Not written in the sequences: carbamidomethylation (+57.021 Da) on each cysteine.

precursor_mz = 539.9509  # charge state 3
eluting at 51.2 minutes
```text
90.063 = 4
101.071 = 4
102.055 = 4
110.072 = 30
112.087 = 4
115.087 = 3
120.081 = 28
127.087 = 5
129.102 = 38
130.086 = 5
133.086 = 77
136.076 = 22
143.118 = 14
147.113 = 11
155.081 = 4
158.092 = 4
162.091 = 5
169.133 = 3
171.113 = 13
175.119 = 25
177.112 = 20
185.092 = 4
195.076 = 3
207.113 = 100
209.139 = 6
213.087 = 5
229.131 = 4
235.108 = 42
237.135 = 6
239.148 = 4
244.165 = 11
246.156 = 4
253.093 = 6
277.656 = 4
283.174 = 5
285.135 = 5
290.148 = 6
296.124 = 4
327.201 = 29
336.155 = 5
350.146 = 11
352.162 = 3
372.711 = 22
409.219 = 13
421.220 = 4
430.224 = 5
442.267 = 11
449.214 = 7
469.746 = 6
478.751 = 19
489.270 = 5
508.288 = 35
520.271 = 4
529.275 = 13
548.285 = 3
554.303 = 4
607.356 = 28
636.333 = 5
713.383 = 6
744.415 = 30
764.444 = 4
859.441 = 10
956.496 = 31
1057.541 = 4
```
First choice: (+42.01)-RKSFTPDHVVYAR, 90%
Mods: acetylation on the N-terminus
Error: -7.1 ppm
Share of listed intensity explained: 44%
Backbone bonds with an ion: 9 of 12
Species: Homo sapiens
Observed mass: 1616.831 Da
Fragment assignments: immonium H at 110.072; immonium R-NH3 at 112.087; immonium F at 120.081; immonium Y at 136.076; y1-NH3 at 158.092; y1 at 175.119; y2-NH3 at 229.131; y2 at 246.156; SFT internal at 336.155; PDH internal at 350.146; DHV internal at 352.162; y6++ at 372.711; y3 at 409.219; y7-H2O++ at 421.220; y7++ at 430.224; PDHV internal at 449.214; y8-H2O++ at 469.746; y8++ at 478.751; y4 at 508.288; y9-H2O++ at 520.271; y9++ at 529.275; PDHVV internal at 548.285; y5 at 607.356; y6 at 744.415; y7 at 859.441; y8 at 956.496; y9 at 1057.541

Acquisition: Organism: Homo sapiens. Fragmentation was carried out by HCD.